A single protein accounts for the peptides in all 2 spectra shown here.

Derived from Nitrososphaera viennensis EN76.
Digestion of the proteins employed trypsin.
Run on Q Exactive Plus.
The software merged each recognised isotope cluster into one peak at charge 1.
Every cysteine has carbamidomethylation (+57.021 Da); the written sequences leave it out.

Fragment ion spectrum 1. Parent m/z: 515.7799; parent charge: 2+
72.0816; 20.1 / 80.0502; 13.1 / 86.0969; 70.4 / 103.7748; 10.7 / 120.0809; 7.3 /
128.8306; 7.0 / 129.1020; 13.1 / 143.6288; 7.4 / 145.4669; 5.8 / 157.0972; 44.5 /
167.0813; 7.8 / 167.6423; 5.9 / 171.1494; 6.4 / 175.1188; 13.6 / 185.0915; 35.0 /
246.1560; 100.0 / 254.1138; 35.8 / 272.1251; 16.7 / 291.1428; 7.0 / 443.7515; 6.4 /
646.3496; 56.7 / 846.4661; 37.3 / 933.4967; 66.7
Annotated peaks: 175.1188 (y1 +R); 246.1560 (y2 +A); 646.3496 (y6); 846.4661 (y8 +SI); 933.4967 (y9 +S); 185.0915 (b2 +PS); 272.1251 (b3 +S); 167.0813 (b2-H2O); 254.1138 (b3-H2O); 157.0972 (a2); 86.0969 (L/I immonium)
Match: PSSITALDAR (confident, 99%)

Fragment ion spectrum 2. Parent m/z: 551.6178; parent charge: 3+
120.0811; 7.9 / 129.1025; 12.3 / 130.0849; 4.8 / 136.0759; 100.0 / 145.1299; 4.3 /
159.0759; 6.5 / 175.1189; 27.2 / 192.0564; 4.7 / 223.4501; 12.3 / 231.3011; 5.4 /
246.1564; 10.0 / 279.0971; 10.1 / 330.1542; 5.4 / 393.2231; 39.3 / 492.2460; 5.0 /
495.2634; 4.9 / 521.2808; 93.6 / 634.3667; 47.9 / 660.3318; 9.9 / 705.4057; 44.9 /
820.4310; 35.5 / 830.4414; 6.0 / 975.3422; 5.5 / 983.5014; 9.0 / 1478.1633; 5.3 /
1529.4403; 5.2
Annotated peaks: 175.1189 (y1 +R); 246.1564 (y2 +A); 393.2231 (y3 +F); 521.2808 (y4 +Q); 634.3667 (y5 +L); 705.4057 (y6 +A); 820.4310 (y7 +D); 983.5014 (y8 +Y); 492.2460 (y8 2+); 279.0971 (int YD); 120.0811 (F immonium); 136.0759 (Y immonium)
Match: VNQAGSLYDALQFAR (confident, 99%)

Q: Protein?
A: Enolase (eno, A0A060HIS3).

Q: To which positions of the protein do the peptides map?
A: PSSITALDAR (2-11), VNQAGSLYDALQFAR (333-347).

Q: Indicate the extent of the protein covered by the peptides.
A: In residues: 25 of 417, or 6%.